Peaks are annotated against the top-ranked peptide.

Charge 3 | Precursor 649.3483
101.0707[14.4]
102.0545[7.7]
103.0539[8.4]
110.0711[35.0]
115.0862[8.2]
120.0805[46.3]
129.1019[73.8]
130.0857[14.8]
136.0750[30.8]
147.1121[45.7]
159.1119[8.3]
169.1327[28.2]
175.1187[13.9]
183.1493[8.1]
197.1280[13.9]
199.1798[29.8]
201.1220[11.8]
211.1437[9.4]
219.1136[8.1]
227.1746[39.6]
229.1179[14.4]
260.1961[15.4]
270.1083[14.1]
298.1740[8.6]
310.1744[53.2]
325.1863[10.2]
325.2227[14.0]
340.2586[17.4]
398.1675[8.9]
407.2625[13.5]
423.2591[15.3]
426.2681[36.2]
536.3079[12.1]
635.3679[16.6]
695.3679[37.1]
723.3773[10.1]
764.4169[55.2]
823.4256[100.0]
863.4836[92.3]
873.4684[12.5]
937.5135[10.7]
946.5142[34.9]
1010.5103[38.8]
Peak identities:
- 147.1121: y1 +K
- 260.1961: y2 +L
- 407.2625: y3 +F
- 536.3079: y4 +E
- 635.3679: y5 +V
- 764.4169: y6 +E
- 863.4836: y7 +V
- 1010.5103: y8 +M[+15.9949]
- 325.2227: b3 +KPV
- 426.2681: b4 +T
- 695.3679: b7 +PGD
- 823.4256: b8 +Q
- 129.1019: y1-H2O
- 130.0857: y1-NH3
- 946.5142: y8-CH4SO
- 169.1327: internal PV-CO
- 197.1280: internal PV
- 201.1220: internal VT
- 229.1179: internal VE
- 270.1083: internal PGD
- 298.1740: internal PVT
- 398.1675: internal PGDQ
- 101.0707: immonium Q
- 102.0545: immonium E
- 120.0805: immonium F
ID: KPVTPGDQLM[+15.9949]VEVEFLK, confident, 99%
Modified residues: oxidation on M10
Formula: C88H144N20O27S
Theoretical neutral mass: 1945.0231 Da
Error: +0.0 ppm
Share of listed intensity explained: 70%
Bonds covered: 12 of 16
From protein: 3-hydroxyacyl-[acyl-carrier-protein] dehydratase FabZ (fabZ, Q9KPW3)
Location: 106-122
Observed mass: 1945.023 Da

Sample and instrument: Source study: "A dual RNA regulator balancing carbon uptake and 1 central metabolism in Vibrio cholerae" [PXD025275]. The biological source of the sample is Vibrio cholerae O1 biovar El Tor str. N16961. The sample: material: cell lysate immunoprecipitate; genotype: wild type with SPA-tagged vcdP over-expression plasmid; treatment: anti-FLAG pull-down; medium: LB; time: mid-log phase. Proteolysis was carried out with trypsin. Spectra were recorded on Q Exactive Plus using HCD fragmentation.